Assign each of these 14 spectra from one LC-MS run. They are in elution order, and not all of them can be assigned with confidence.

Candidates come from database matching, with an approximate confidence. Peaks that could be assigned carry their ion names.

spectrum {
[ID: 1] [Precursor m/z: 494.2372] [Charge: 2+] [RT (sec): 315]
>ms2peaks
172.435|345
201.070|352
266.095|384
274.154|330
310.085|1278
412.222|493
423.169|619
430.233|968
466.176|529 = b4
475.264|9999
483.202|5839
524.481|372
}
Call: NGFM[+15.9949]DFLK - outside chance
Precursor neutral mass: 986.460 Da

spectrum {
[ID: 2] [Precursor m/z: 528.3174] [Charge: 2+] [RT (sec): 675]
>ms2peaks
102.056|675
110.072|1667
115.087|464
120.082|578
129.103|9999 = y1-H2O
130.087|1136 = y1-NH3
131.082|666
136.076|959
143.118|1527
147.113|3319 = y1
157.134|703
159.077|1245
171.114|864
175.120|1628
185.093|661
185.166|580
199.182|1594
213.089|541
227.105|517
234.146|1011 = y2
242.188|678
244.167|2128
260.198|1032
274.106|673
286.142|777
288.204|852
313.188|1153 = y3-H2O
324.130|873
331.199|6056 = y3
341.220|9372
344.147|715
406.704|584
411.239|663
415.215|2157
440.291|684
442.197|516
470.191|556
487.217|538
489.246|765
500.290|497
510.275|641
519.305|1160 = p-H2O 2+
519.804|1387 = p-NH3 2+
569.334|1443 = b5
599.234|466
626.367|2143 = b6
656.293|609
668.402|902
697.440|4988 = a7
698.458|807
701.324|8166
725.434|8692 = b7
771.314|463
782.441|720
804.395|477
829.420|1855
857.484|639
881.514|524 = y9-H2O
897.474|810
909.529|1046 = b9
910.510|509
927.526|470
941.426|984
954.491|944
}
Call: RPTITGVPSK - probable
Mods: none; Chemical formula: C46H82N14O14; Explained intensity: 43%; Precursor neutral mass: 1054.620 Da
Probable co-eluting peptide: TGDNVEVPPK, charge 2, m/z 528.28; its peaks: b2 159.08, y2 244.17, b3 274.11, y3 341.22, y4 440.29, b5 487.22, y6 668.40, y7 782.44, y8 897.47, y9 954.49

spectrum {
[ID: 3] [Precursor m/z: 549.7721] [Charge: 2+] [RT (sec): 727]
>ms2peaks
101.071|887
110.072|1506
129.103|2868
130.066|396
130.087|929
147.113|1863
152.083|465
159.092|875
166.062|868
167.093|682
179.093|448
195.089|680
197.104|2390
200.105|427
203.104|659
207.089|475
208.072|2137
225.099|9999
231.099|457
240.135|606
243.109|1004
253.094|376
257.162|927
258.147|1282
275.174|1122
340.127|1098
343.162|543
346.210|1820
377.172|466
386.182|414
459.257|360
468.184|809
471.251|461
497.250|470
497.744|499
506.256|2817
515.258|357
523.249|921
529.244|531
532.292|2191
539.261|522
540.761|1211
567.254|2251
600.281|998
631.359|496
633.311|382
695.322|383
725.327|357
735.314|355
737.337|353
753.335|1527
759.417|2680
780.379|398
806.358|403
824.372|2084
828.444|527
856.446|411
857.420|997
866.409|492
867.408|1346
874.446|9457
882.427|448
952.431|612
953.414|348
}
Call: not identified
Precursor neutral mass: 1097.530 Da

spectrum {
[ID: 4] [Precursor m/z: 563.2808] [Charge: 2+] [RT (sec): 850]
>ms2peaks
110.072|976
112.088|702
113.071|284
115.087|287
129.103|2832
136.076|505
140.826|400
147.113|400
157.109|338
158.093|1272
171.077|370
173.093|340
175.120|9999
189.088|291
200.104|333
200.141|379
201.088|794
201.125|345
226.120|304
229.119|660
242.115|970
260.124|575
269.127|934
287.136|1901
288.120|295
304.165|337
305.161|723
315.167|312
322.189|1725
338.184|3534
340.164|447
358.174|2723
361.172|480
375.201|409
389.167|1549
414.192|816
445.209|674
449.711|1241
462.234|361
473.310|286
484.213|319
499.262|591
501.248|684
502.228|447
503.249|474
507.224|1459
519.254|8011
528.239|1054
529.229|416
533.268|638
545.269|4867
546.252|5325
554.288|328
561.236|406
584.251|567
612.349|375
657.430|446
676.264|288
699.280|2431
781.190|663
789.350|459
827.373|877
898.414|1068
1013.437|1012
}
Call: unknown
Precursor neutral mass: 1124.547 Da

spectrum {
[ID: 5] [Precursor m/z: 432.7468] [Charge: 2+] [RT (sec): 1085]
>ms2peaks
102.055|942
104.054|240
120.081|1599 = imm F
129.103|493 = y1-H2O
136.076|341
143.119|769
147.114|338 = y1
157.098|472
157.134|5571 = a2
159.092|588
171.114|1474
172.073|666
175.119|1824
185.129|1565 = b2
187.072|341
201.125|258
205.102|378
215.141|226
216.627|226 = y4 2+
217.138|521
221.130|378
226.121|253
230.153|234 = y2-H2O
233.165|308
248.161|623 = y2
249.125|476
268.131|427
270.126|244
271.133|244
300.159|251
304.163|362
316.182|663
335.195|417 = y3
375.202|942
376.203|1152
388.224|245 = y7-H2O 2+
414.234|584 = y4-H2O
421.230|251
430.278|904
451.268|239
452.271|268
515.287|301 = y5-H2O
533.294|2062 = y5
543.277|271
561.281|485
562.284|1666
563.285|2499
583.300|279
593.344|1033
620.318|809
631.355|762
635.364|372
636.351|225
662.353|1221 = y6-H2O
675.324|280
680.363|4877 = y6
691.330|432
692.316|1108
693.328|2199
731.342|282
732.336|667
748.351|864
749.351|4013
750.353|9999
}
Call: ALFTPSTK - secure
Mods: none; Chemical formula: C40H65N9O12; Explained intensity: 31%; Precursor neutral mass: 863.479 Da

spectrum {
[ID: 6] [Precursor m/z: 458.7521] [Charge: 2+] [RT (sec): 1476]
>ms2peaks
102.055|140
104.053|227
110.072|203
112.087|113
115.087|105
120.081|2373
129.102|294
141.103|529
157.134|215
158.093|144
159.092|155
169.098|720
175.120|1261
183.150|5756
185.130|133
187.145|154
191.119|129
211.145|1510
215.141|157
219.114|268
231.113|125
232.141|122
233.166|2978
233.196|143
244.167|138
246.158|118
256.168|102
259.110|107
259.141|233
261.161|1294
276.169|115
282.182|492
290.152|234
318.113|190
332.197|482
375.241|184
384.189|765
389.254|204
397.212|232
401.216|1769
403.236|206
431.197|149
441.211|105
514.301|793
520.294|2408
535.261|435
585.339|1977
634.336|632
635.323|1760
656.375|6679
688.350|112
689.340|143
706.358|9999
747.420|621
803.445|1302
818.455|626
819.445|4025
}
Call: unknown
Precursor neutral mass: 915.490 Da
Part of the spectrum fits: LFAAIPER, charge 2, m/z 458.77; its peaks: y1 175.12, b2 261.16, b3 332.20, y3 401.22, b4 403.24, y4 514.30, y5 585.34, y6 656.38, y7 803.45

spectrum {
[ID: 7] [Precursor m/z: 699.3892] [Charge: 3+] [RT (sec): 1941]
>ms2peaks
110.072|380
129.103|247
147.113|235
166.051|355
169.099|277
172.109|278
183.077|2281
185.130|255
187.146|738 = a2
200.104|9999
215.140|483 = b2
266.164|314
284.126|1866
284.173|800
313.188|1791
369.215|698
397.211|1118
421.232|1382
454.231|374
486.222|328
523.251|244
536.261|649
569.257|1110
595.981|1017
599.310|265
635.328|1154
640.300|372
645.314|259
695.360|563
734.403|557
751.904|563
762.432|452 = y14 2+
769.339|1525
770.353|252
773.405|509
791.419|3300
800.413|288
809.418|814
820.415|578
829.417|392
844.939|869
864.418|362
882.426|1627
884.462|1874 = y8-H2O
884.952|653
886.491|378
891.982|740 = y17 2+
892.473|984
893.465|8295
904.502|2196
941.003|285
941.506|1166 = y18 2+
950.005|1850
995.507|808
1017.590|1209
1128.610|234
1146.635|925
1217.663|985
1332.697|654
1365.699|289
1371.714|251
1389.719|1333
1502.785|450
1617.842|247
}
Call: TLVGSDGVVRIPAEVEGLER - uncertain
Precursor neutral mass: 2095.146 Da
Probable co-eluting peptide: AQLPADLGDAEILGVVDHHK, charge 3, m/z 700.04; its peaks: y1 147.11, b2 200.10, y2 284.17, b3 313.19, y3 421.23, y4 536.26, y5 635.33, y7 791.42, y8 904.50, y9 1017.59, y11 1217.66, y12 1332.70, y13 1389.72

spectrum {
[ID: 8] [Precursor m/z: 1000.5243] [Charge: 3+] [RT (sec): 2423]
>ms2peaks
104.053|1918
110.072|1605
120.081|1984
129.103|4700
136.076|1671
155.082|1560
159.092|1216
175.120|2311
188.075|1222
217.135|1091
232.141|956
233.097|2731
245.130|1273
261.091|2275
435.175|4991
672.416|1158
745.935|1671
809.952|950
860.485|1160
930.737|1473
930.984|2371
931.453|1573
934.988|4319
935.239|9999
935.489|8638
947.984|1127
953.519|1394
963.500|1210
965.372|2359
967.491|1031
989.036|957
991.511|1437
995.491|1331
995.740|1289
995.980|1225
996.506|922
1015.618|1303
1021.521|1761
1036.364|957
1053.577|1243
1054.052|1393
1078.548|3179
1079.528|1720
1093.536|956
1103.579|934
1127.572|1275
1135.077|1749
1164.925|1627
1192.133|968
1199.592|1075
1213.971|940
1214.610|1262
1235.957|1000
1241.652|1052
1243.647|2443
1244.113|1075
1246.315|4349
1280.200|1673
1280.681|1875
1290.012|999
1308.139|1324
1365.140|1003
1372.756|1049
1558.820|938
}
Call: none found
Precursor neutral mass: 2998.551 Da

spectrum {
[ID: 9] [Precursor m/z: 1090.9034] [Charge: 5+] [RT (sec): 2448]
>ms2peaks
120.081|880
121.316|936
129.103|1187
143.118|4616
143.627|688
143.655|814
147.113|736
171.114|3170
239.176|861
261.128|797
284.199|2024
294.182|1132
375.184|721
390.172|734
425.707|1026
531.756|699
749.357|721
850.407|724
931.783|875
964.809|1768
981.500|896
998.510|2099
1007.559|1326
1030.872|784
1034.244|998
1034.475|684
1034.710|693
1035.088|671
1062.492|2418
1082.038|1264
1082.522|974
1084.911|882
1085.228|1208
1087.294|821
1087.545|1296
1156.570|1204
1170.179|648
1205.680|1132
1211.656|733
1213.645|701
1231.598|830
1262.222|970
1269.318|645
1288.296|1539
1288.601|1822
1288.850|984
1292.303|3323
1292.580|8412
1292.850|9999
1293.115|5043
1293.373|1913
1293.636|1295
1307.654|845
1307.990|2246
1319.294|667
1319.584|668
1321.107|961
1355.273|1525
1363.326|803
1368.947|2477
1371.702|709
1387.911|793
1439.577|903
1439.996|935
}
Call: unidentified
Precursor neutral mass: 5449.481 Da

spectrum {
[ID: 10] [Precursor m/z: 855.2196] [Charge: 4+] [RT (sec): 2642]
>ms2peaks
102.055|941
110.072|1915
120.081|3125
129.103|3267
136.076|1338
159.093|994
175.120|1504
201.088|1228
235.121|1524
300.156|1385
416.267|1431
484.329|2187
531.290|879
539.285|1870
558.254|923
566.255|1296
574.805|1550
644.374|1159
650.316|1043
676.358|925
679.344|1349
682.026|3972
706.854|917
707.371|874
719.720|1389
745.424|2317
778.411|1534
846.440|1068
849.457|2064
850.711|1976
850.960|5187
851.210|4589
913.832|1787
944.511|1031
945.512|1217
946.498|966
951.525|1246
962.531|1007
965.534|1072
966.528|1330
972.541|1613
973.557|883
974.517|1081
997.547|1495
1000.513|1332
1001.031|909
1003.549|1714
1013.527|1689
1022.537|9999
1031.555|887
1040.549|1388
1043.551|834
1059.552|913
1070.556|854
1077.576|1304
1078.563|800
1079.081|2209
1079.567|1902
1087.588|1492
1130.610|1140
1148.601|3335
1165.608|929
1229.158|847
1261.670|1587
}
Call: no reliable match
Precursor neutral mass: 3416.849 Da

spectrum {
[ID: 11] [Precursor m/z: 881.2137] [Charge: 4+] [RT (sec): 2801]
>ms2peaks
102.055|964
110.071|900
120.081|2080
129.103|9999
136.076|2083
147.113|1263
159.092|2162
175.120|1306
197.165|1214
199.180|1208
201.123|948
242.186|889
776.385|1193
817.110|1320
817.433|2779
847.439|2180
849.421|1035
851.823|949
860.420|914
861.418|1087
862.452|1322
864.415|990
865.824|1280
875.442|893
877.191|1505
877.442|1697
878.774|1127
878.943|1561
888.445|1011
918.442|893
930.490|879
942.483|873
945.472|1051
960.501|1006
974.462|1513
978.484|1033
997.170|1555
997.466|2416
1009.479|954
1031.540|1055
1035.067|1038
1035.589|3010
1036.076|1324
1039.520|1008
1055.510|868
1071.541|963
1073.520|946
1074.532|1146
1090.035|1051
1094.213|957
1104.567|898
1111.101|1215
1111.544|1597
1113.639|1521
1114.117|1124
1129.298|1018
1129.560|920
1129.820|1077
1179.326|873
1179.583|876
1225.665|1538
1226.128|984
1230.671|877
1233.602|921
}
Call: no confident match
Precursor neutral mass: 3520.826 Da

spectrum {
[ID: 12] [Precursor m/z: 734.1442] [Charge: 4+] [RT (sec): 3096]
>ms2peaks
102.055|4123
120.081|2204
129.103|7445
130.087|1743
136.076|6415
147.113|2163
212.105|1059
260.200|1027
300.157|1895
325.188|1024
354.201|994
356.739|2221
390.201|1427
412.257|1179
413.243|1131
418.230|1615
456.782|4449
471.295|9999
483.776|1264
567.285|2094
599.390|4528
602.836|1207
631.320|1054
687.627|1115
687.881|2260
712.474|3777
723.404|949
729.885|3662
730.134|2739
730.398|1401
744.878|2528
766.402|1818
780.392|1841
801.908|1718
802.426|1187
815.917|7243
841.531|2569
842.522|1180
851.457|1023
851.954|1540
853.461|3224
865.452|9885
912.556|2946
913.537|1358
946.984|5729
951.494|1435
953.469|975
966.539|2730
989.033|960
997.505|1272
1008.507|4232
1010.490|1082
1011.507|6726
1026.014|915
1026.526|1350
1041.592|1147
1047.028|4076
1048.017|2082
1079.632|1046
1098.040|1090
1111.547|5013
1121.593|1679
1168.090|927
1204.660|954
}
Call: not identified
Precursor neutral mass: 2932.548 Da

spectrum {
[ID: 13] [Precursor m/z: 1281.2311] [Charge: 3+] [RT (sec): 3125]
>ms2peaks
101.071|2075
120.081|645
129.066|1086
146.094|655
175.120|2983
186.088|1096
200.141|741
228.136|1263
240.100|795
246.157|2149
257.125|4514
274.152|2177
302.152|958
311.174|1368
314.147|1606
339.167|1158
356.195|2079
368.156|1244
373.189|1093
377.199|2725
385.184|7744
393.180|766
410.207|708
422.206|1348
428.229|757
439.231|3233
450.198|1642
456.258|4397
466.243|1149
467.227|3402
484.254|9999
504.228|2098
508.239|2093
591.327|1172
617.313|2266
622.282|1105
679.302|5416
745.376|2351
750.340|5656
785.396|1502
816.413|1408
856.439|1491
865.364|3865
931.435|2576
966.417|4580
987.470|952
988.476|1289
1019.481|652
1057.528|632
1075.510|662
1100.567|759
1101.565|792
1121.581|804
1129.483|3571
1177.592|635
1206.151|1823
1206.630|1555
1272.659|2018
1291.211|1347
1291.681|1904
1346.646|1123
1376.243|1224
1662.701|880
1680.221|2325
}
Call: unassigned
Precursor neutral mass: 3840.671 Da

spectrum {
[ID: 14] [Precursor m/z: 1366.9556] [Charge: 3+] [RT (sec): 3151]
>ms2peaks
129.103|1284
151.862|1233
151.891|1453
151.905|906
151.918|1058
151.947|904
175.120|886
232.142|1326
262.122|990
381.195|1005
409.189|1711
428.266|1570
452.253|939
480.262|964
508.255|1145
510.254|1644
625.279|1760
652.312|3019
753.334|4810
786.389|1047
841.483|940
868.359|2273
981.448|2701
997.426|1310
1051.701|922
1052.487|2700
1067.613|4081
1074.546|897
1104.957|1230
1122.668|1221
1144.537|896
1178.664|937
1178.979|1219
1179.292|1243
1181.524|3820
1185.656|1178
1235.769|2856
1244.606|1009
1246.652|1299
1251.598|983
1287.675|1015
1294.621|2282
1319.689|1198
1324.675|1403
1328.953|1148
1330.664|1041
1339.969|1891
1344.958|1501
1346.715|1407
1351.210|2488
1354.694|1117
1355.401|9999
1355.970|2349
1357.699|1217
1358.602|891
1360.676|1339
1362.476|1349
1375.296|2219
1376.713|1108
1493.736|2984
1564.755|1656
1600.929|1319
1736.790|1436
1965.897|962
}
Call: no reliable match
Precursor neutral mass: 4097.845 Da

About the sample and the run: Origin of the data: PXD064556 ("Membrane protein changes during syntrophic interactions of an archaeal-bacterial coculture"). The study covers Nitratidesulfovibrio vulgaris str. Hildenborough and Methanococcus maripaludis S2. Conditions of this sample: material: whole cells; medium: CCMA medium, anaerobic, 37 °C; time: stationary phase. The proteins underwent trypsin digestion. Spectra were acquired by HCD fragmentation; the instrument was Orbitrap Exploris 480.